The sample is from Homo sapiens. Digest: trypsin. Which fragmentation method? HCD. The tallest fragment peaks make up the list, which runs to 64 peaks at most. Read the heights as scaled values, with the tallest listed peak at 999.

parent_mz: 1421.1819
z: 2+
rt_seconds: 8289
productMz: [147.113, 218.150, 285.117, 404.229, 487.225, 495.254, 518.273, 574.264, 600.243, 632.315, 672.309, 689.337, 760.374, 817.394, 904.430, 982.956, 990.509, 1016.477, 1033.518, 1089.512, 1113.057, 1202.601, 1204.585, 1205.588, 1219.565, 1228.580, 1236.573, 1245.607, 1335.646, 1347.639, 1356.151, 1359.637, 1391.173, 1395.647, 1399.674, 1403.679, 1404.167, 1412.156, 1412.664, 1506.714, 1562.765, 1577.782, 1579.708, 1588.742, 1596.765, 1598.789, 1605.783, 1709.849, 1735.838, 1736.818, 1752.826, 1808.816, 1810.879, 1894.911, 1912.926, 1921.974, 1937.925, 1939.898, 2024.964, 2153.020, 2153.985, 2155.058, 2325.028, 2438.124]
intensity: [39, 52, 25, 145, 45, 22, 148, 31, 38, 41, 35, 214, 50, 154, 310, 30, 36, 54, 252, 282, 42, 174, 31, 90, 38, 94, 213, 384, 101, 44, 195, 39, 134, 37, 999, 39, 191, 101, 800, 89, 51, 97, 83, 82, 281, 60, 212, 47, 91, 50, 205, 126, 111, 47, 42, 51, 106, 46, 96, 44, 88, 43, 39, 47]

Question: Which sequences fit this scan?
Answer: [Carbamyl]-SGPFGQIFRPDNFVFGQSGAGNNWAK
Conf.: 0.99
Competing matches: none

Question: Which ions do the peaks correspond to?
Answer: 147.113 -> y1, 218.150 -> y2, 285.117 -> b3, 404.229 -> y3, 518.273 -> y4, 600.243 -> b6-17, 632.315 -> y5, 672.309 -> y6-17, 689.337 -> y6, 760.374 -> y7, 817.394 -> y8, 904.430 -> y9, 1033.518 -> b9, 1089.512 -> y11, 1113.057 -> y20(2+), 1205.588 -> y22(2+), 1219.565 -> b23(2+), 1228.580 -> b11-17, 1236.573 -> y12, 1245.607 -> b11, 1335.646 -> y13, 1347.639 -> y25-17(2+), 1356.151 -> y25(2+), 1359.637 -> b12, 1412.664 -> prec-17(2+), 1506.714 -> b13, 1577.782 -> a14, 1588.742 -> b14-17, 1596.765 -> y15, 1605.783 -> b14, 1735.838 -> b15-17, 1808.816 -> y17, 1937.925 -> b17, 2024.964 -> b18, 2153.020 -> b20, 2438.124 -> b23

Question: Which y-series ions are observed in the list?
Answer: y1, y2, y3, y4, y5, y6, y7, y8, y9, y11, y12, y13, y15, y17, y20, y22 and y25.